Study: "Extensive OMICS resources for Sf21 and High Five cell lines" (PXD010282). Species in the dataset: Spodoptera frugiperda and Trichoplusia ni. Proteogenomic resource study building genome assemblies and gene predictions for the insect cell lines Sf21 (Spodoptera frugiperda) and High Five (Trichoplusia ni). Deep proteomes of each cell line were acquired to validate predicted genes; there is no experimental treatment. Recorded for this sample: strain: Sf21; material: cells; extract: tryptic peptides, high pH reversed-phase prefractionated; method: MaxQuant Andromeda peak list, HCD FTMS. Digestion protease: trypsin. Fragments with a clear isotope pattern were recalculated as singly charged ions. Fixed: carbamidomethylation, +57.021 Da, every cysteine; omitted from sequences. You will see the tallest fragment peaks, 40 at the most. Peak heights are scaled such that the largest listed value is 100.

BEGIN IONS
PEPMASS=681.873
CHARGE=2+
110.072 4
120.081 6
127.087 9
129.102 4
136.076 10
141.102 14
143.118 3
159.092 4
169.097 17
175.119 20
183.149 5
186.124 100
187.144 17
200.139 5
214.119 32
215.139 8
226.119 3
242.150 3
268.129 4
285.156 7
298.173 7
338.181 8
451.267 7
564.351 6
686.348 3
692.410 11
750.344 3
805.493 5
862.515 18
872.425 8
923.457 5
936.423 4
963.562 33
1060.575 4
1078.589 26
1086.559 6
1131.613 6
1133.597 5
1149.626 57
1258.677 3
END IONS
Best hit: NVADTGLQILYR [0.99]
Molecular formula: C60H99N17O19
Cleavages seen: 10 of 11
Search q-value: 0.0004
Taxon: Spodoptera frugiperda
Annotated peaks: 136.076 (Y immonium), 175.119 (y1), 186.124 (a2), 214.119 (b2), 242.150 (int. LQ), 268.129 (b3-NH3), 285.156 (b3), 338.181 (y2), 451.267 (y3), 564.351 (y4), 692.410 (y5), 805.493 (y6), 862.515 (y7), 963.562 (y8), 1060.575 (y9-H2O), 1078.589 (y9), 1131.613 (y10-H2O), 1149.626 (y10)